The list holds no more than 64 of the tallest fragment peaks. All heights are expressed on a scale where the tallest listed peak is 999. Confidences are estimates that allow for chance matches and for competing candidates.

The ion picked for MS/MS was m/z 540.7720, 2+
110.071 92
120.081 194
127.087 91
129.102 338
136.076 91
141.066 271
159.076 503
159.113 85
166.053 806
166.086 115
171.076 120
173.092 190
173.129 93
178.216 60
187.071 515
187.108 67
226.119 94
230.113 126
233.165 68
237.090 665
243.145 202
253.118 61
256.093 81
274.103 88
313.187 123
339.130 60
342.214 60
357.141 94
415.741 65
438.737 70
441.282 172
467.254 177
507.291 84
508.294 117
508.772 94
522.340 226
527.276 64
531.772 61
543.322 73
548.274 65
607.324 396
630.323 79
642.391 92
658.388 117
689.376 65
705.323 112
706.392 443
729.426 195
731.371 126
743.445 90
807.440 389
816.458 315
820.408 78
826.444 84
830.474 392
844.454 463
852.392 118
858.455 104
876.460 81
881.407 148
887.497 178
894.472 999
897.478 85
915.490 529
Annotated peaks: 166.053 -> y_1 +M[Oxidation]; 237.090 -> y_2 +A; 607.324 -> y_5 +RTI; 706.392 -> y_6 +V; 807.440 -> y_7 +T; 894.472 -> y_8 +S; 187.071 -> b_2 +GE; 274.103 -> b_3 +S; 630.323 -> b_6 +TVR; 731.371 -> b_7 +T; 844.454 -> b_8 +I; 915.490 -> b_9 +A; 173.092 -> y_2-CH4SO; 543.322 -> y_5-CH4SO; 642.391 -> y_6-CH4SO; 743.445 -> y_7-CH4SO; 830.474 -> y_8-CH4SO; 876.460 -> y_8-H2O; 438.737 -> y_8-H2O(2+); 256.093 -> b_3-H2O; 357.141 -> b_4-H2O; 826.444 -> b_8-H2O; 897.478 -> b_9-H2O; 159.076 -> a_2; 816.458 -> a_8; 887.497 -> a_9; 508.772 -> precursor-CH4SO(2+); 531.772 -> precursor-H2O(2+)
Top hit: GESTVRTIAM[Oxidation]
Confidence in the match: 0.99
Molecular formula: C43H77N13O17S
Theoretical neutral mass: 1079.5281 Da
Error: +1.2 ppm
Intensity explained: 65%
Bonds covered: 8 of 9
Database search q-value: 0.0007
Source protein: ATP synthase F(1) complex subunit beta, mitochondrial (ATP5F1B, P06576)
Protein positions: 104-113
Species: Homo sapiens

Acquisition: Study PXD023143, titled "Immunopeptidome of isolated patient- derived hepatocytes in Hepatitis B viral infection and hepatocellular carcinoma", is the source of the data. The sample material stems from Homo sapiens. Conditions of this sample: extract: HLA-I bound peptides (immunoprecipitation). Which protease was used? None; the peptides were measured undigested. The instrument was Orbitrap Fusion Lumos, and the fragmentation method was HCD.